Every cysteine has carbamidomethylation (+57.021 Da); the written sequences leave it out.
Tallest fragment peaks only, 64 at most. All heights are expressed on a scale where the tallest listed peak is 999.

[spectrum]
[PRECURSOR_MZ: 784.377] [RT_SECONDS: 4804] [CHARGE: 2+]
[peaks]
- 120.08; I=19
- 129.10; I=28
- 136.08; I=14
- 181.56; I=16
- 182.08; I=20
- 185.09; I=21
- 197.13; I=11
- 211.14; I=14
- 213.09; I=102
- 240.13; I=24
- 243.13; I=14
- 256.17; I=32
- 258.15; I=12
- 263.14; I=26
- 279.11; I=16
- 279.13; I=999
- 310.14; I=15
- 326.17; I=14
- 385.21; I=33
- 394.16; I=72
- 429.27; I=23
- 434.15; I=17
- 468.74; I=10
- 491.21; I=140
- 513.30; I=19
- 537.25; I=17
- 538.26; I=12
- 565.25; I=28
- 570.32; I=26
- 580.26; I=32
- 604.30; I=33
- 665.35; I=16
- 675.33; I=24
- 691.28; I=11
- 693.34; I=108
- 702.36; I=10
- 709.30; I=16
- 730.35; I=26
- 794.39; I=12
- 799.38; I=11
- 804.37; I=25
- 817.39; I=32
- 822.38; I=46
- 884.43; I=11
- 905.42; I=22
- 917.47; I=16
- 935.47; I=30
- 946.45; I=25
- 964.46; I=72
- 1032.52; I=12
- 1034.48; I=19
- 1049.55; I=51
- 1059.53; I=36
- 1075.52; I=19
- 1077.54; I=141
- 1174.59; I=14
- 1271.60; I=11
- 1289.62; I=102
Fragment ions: 182.08 is y1 | 279.13 is y2 | 394.16 is y3 | 491.21 is y4 | 604.30 is y5 | 256.17 is b3 | 385.21 is b4 | 513.30 is b5 | 570.32 is b6 | 730.35 is b7 | 817.39 is b8 | 964.46 is b9 | 1077.54 is b10 | 1174.59 is b11 | 1289.62 is b12 | 799.38 is b8-H2O | 946.45 is b9-H2O | 1059.53 is b10-H2O | 1271.60 is b12-H2O | 702.36 is a7 | 1049.55 is a10 | 185.09 is int PD-CO | 211.14 is int LP | 213.09 is int PD | 240.13 is int EK-H2O | 243.13 is int LE | 258.15 is int EK | 310.14 is int PDP | 326.17 is int LPD | 120.08 is F immonium | 136.08 is Y immonium
Interpretation: AALEKGCSFLPDPY - confident
Modified residues: only the fixed ones; Elemental formula: C71H106N16O22S; Intensity explained: 78%; Bonds covered: 11 of 13; Source protein: Prosaposin (PSAP, P07602); Residues: 434-447; Measured neutral mass: 1566.739 Da; Stretches of unproven order: A1-L3

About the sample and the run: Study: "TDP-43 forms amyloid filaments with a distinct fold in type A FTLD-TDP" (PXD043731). The biological source of the sample is Homo sapiens. Protein digestion was performed with chymotrypsin. Instrument used: Orbitrap Eclipse. Fragmentation used: HCD.